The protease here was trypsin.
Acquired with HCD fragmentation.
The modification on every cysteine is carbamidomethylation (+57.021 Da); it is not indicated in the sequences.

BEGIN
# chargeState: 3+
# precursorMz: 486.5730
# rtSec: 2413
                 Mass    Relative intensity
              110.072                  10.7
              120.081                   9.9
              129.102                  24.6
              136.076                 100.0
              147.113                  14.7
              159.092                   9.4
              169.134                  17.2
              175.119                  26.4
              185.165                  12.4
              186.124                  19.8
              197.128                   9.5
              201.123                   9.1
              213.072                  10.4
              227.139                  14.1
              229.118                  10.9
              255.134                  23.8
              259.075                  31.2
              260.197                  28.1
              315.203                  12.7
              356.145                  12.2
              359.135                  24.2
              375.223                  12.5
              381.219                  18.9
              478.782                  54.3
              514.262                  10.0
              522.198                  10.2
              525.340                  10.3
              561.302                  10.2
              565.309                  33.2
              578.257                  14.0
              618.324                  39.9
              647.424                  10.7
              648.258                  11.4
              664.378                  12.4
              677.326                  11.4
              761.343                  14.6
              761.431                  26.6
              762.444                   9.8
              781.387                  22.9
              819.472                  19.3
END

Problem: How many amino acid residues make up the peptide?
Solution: It has 13 residues.

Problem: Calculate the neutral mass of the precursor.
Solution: Take the m/z, subtract 1.00728, multiply what remains by 3, and you get 1456.697 Da.

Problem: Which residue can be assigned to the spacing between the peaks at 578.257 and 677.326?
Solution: The residue mass of valine (V) is 99.068, which matches the gap of 99.069.

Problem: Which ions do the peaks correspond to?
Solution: imm. Y (136.08), y5 (618.32), y2 (260.20), y1-H2O (129.10), internal GWD (359.14), y6 (781.39), y1 (147.11), b6 (578.26), y3 (375.22), b7 (677.33), internal YGWD (522.20), y4 (561.30), imm. W (159.09)

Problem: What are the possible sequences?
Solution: YKGN(+0.98)GGVYGWDLK [high]

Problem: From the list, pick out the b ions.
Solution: b6 and b7.

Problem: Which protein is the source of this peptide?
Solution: Dolichol-phosphate mannosyltransferase subunit 1 (DPM1, O60762, Homo sapiens), residues 148 to 160.